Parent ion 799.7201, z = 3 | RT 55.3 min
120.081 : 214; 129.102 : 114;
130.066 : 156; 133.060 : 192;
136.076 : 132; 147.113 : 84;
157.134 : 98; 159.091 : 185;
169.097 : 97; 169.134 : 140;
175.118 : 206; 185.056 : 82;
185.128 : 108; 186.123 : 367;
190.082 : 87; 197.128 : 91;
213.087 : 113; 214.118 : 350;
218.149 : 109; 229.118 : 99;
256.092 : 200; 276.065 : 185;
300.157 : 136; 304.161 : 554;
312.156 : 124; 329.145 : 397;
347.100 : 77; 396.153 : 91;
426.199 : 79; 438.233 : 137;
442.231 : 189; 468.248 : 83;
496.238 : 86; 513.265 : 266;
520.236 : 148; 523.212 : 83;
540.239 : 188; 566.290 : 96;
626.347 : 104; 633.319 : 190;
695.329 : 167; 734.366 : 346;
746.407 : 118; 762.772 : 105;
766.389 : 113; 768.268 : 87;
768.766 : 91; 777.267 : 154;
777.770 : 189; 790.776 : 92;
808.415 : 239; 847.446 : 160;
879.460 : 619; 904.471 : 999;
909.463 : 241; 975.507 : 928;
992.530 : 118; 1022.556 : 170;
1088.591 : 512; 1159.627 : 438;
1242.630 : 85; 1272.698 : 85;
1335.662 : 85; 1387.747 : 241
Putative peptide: DC[Carbamidomethyl]ATGITFPVDNNIALEQGYAK [99%]
Modified residues: carbamidomethylation on C2 | Molecular formula: C104H161N27O36S | Monoisotopic mass: 2396.1318 Da | Error: +2.8 ppm | Cleavages seen: 13 of 21 | Residues the ladder does not order: D1-C2, G5-F8, P9-V10, D11-N13, G19-Y20
Matched peaks:
  120.081 immonium F
  129.102 y1-H2O
  136.076 immonium Y
  147.113 y1
  218.149 y2
  276.065 b2
  312.156 internal PVD
  329.145 internal VDN
  347.100 b3
  426.199 internal PVDN
  438.233 y4
  442.231 internal ALEQ
  540.239 internal PVDNN
  566.290 y5
  695.329 y6
  766.389 y14²⁺
  808.415 y7
  879.460 y8
  975.507 y18²⁺
  992.530 y9
  1335.662 y12

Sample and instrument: The peptides result from digestion with trypsin. Data were collected with HCD fragmentation on Q Exactive.